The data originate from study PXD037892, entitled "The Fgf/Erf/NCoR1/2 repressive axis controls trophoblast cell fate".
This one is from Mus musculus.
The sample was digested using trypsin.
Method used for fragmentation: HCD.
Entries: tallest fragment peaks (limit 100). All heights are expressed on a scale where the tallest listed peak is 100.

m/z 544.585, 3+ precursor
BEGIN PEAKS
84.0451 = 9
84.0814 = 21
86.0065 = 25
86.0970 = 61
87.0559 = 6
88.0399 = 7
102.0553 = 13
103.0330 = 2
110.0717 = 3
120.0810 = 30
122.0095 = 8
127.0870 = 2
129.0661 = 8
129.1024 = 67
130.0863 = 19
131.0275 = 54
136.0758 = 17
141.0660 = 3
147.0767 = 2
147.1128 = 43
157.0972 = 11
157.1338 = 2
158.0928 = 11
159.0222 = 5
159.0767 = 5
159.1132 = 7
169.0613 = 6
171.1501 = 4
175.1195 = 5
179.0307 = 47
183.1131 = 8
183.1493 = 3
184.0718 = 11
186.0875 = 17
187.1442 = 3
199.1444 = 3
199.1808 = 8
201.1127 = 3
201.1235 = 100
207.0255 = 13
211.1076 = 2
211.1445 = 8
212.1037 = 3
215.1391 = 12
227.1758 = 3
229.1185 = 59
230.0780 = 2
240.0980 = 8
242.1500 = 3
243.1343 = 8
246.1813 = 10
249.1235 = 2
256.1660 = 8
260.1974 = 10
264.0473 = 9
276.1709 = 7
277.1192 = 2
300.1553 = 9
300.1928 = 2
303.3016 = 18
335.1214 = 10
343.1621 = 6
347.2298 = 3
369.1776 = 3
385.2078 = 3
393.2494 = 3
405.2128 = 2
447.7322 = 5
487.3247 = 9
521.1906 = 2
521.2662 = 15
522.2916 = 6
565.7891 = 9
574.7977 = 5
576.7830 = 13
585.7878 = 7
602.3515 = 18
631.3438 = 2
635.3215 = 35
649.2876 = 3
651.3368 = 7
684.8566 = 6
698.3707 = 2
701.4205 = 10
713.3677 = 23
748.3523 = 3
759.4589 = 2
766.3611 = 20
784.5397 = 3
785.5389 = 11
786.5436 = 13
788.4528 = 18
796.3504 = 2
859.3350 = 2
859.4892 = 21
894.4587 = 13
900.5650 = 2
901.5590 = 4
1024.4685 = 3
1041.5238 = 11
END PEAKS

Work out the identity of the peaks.
84.0451 is immonium E-H2O; 84.0814 is immonium K-NH3; 88.0399 is immonium D; 102.0553 is immonium E; 120.0810 is immonium F; 129.1024 is y1-H2O; 130.0863 is y1-NH3; 147.1128 is y1; 179.0307 is a2; 207.0255 is b2; 246.1813 is y2; 256.1660 is internal GVV; 264.0473 is b3; 385.2078 is internal GVVE; 393.2494 is y3; 405.2128 is internal EFK; 447.7322 is y7(2+); 521.1906 is internal DEEF; 521.2662 is y8(2+); 522.2916 is y4; 576.7830 is y9-H2O(2+); 585.7878 is y9(2+); 635.3215 is y10(2+); 651.3368 is y5; 684.8566 is y11(2+); 713.3677 is y12(2+); 748.3523 is y6-H2O; 766.3611 is y6; 894.4587 is y7; 1041.5238 is y8

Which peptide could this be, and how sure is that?
GC[+45.9877]GVVEFKDEEFVK
P(correct): 0.99

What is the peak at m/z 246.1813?
The signal at m/z 246.1813 corresponds to y2, namely the last 2 residues (VK), charge 1+.

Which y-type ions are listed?
y1, y2, y3, y4, y5, y6, y7, y8, y9, y10, y11 and y12.